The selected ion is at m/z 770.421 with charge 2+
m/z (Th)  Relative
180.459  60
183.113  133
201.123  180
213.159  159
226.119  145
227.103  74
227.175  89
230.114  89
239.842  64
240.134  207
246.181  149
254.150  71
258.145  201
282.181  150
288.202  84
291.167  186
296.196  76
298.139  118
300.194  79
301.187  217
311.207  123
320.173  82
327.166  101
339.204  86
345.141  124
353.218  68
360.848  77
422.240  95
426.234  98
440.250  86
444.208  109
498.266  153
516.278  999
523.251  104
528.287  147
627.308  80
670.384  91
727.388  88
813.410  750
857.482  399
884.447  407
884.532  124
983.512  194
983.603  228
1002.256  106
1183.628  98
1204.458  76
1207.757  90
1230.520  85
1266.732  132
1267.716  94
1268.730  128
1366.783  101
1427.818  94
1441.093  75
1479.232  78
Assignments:
  183.11 internal VT-H2O
  201.12 internal VT
  226.12 internal PQ
  227.10 internal EP
  240.13 b3-H2O
  258.15 b3
  282.18 internal VTV-H2O
  291.17 y3
  298.14 internal PAE
  300.19 internal VTV
  339.20 b4-H2O
  440.25 b5-H2O
  498.27 y5-H2O
  516.28 y5
  523.25 internal PAEPQ
  627.31 y6-H2O
  813.41 y8
  884.45 y9
  983.51 y10
  1183.63 y12
Candidate: LGSVTVVAPAEPQSGK
Reliability: very likely
Could also be: none close
Modifications: none; Calculated monoisotopic mass: 1538.8304 Da; Cleavages seen: 7 of 15; Protein: 5'-nucleotidase SurE (surE, Q8KC69); Location: 33-48; Organism: Chlorobaculum tepidum

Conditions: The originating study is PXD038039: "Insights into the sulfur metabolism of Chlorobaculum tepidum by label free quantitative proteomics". Sample species: Chlorobaculum tepidum TLS. Sample details: material: whole cell lysate; time: 40 hours post incubation. The enzyme used for digestion was trypsin. Frag. method: HCD.